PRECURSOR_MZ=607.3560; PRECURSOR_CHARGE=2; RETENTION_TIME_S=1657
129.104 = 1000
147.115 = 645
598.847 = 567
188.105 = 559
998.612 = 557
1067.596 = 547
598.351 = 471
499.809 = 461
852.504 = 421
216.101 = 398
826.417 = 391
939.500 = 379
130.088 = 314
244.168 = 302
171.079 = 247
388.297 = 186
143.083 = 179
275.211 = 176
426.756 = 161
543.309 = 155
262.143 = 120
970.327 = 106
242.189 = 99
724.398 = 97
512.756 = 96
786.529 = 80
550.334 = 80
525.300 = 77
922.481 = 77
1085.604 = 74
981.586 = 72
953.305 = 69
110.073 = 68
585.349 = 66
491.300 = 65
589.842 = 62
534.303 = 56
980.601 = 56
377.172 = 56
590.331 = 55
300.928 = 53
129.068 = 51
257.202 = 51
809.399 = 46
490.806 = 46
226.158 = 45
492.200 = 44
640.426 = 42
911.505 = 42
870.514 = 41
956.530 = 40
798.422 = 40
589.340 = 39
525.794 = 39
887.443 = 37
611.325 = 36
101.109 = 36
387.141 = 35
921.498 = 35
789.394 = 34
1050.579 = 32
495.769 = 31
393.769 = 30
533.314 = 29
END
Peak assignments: y_1 +K 147.12; y_2 +K 275.21; y_3 +L 388.30; y_6 +RLE 786.53; y_6^2+ 393.77; y_8 +PD 998.61; y_8^2+ 499.81; y_9^2+ +T 550.33; b_2 +NT 216.10; b_7 826.42; b_8 +L 939.50; b_9 +K 1067.60; b_9^2+ 534.30; y_1-H2O 129.10; y_1-NH3 130.09; y_2-H2O 257.20; y_8-H2O 980.60; y_8-NH3 981.59; y_8-H2O^2+ 490.81; y_8-NH3^2+ 491.30; b_8-H2O 921.50; b_8-NH3 922.48; b_9-NH3 1050.58; b_9-H2O^2+ 525.30; b_9-NH3^2+ 525.79; a_2 188.11; a_7 798.42; a_8 911.51; prec-H2O^2+ 598.35; prec-NH3^2+ 598.85; int LK 242.19; int PDRLE 611.33; immonium K 101.11
Matches:
- NTPDRLELKK, firm, 99%
Modified residues: none
Precursor error: +12.2 ppm
Explained intensity: 73%
Cleavages seen: 6 of 9
Protein: Large ribosomal subunit protein bL33 (rpmG, A0AB35FXF1)
Protein's organism: Leuconostoc gelidum

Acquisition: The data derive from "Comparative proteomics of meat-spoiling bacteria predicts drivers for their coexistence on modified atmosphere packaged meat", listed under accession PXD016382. Sample details: material: bacterial cells; medium: meat simulation medium; time: exponential growth phase. The digesting enzyme was trypsin. Spectra from Q Exactive HF-X, fragmentation method HCD.